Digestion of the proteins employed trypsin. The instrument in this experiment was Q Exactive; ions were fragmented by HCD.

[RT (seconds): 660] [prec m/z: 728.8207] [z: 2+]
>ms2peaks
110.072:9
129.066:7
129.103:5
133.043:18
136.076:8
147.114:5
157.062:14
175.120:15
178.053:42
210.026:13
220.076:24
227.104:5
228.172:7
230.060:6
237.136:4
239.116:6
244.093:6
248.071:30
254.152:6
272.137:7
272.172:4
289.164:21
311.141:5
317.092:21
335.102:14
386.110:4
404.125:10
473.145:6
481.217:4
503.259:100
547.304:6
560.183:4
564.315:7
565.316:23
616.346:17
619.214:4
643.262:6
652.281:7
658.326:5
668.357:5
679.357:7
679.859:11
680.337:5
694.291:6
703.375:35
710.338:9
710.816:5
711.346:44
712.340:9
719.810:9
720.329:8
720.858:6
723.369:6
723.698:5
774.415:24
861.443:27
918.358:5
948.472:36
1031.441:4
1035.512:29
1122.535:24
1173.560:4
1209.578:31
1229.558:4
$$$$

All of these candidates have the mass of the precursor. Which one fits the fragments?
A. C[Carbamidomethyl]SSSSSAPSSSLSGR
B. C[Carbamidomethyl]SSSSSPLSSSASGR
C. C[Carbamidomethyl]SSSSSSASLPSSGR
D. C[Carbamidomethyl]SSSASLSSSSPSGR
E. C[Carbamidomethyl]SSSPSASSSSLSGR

C. Totals of matched b and y ions: 8 for A, 8 for B, 12 for C, 7 for D and 6 for E.

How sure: very strong, 99%
Fragment ions: 175.12 y1; 503.26 y5; 616.35 y6; 703.38 y7; 774.42 y8; 861.44 y9; 948.47 y10; 1035.51 y11; 1122.54 y12; 1209.58 y13; 248.07 b2; 335.10 b3; 230.06 b2-H2O; 317.09 b3-H2O; 404.13 b4-H2O; 133.04 a1; 220.08 a2; 719.81 precursor-H2O^2